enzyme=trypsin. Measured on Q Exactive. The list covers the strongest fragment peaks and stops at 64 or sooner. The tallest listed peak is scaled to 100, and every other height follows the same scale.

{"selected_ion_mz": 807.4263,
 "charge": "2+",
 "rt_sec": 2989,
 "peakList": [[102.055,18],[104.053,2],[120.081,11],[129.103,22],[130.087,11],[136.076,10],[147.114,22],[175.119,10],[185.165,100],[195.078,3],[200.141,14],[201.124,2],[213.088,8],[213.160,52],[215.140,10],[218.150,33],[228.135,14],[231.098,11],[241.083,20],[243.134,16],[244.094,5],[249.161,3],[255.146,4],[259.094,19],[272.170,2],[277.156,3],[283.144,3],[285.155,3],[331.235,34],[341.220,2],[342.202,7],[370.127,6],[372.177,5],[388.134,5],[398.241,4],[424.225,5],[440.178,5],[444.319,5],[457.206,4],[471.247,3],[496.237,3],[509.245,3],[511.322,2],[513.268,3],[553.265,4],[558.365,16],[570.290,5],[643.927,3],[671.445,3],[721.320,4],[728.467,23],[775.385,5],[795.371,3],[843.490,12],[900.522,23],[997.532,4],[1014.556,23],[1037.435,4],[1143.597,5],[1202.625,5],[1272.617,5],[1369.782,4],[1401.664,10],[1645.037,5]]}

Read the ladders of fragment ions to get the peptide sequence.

Precursor neutral mass is 1612.838 Da (m/z 807.4263, charge state 2+).

y ladder (C-terminus first), start = water + proton (19.018):
y1 147.114: +128.096 = K
y2 218.150: +71.036 = A
y3 331.235: +113.085 = L/I
y4 444.319: +113.084 = L/I
y5 558.365: +114.046 = N
y6 671.445: +113.080 = L/I
y7 728.467: +57.022 = G
y8 843.490: +115.023 = a gap consistent with D
y9 900.522: +57.032 = G
y10 1014.556: +114.034 = N
y11 1143.597: +129.041 = E
y13 1401.664: +258.067 = a gap consistent with E + E
Whole peptide (MH+) minus the last y ion: 212.18 = a gap (residues unknown)

Stepping through the b ions from the N-terminus, beginning from a proton (1.007):
b2 213.160: +212.153 = perhaps L/I + V (order unknown)
b3 342.202: +129.042 = E
b4 471.247: +129.045 = E

The steps fix (212.153 Da)EEENG(115.023 Da)GLNLLAK, where a mass stands for residues that they leave open. Read L as L or I.

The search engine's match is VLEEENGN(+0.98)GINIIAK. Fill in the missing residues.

VL accounts for the 212.153 gap (calc. 212.152).
N(+0.98) accounts for the 115.023 gap (calc. 115.027).
Total: 1612.831 Da calculated, 1612.838 Da from the precursor.

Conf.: 0.99
Assignments: 185.165: a2, 213.160: b2, 331.235: y3, 218.150: y2, 900.522: y9, 728.467: y7, 1014.556: y10, 129.103: y1-H2O, 147.114: y1, 241.083: internal-EE-H2O, 259.094: internal-EE, 102.055: imm E, 558.365: y5, 243.134: internal-LE, 200.141: y2-H2O, 228.135: internal-IN, 843.490: y8, 231.098: internal-EE-CO, 130.087: y1-NH3, 215.140: internal-LE-CO, 1401.664: y13, 342.202: b3, 370.127: internal-EEE-H2O, 372.177: internal-LEE, 1143.597: y11, 444.319: y4, 244.094: internal-EN, 388.134: internal-EEE, 398.241: internal-GINI, 997.532: y10-NH3, 285.155: internal-GIN, 471.247: b4, 671.445: y6, 341.220: internal-INI, 201.124: y2-NH3